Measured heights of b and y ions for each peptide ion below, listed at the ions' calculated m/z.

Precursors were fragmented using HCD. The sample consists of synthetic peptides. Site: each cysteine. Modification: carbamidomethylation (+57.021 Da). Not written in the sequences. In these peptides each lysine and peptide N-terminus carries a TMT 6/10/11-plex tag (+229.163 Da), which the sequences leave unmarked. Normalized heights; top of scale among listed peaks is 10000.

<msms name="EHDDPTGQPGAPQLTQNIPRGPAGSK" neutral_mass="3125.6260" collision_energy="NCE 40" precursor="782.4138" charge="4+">
<moz>248.64 306.15 359.21 363.67 376.28 412.19 462.72 463.31 491.23 496.27 499.80 520.33 555.26 556.34 591.37 598.35 611.30 613.36 632.29 673.38 677.39 688.42 726.33 727.92 745.44 784.46 823.38 848.49 897.02 924.43 932.53 961.04 998.59 1009.57 1109.51 1225.72 1263.58 1334.62 1353.78 1454.83 1567.91</moz>
<h>400 600 1100 5498 600 1000 900 200 700 1000 1100 500 1400 500 100 400 2600 900 200 100 1100 500 10000 3201 1100 3000 200 1400 7300 500 700 1100 1000 2800 1899 400 200 200 300 500 300</h>
<ann>"b2++" "b3++" "b1+" "b4++" "y1+" "b5++" "b6++" "y2+" "b7++" "b2+" "y8++" "y3+" "b8++" "y9++" "y4+" "y15+++" "b3+" "y10++" "b10++" "y18+++" "y11++" "y5+" "b4+" "y12++" "y6+" "y13++" "b5+" "y14++" "y15++" "b6+" "y16++" "y17++" "y8+" "y18++" "b8+" "y10+" "b10+" "b11+" "y11+" "y12+" "y13+"</ann>
</msms>

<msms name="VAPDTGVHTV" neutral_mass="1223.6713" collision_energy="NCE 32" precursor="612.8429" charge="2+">
<moz>110.07 219.13 329.24 356.19 400.28 503.78 554.30 612.36 613.33 713.40 770.42 869.49 896.45 1006.55</moz>
<h>3601 300 600 1500 900 2800 1801 1899 10000 200 1700 4399 100 100</h>
<ann>"H immonium" "y2+" "b1+" "y3+" "b2+" "b8++" "b9++" "b4+" "y6+" "b5+" "b6+" "b7+" "y9+" "b8+"</ann>
</msms>

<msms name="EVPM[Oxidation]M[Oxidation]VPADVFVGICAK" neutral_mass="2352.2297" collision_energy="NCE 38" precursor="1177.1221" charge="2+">
<moz>359.21 376.28 447.31 458.28 555.33 607.34 702.37 703.39 720.43 777.45 849.40 876.52 948.47 1023.59 1122.65 1237.68 1308.72 1405.77 1504.84</moz>
<h>10000 2800 1600 9800 500 3701 500 400 900 4700 400 1899 500 1899 1801 600 200 3799 300</h>
<ann>"b1+" "y1+" "y2+" "b2+" "b3+" "y3+" "b4+" "y11++" "y4+" "y5+" "b5+" "y6+" "b6+" "y7+" "y8+" "y9+" "y10+" "y11+" "y12+"</ann>
</msms>

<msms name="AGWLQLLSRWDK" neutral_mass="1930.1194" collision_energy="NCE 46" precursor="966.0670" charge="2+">
<moz>301.21 358.23 376.28 491.30 544.31 657.39 677.38 785.45 787.46 898.53 920.52 1011.62 1033.60 1146.68 1573.91</moz>
<h>7598 10000 8999 1500 8799 6602 1899 9199 1100 3799 600 2100 500 500 1000</h>
<ann>"b1+" "b2+" "y1+" "y2+" "b3+" "b4+" "y3+" "b5+" "y10++" "b6+" "y5+" "b7+" "y6+" "y7+" "y10+"</ann>
</msms>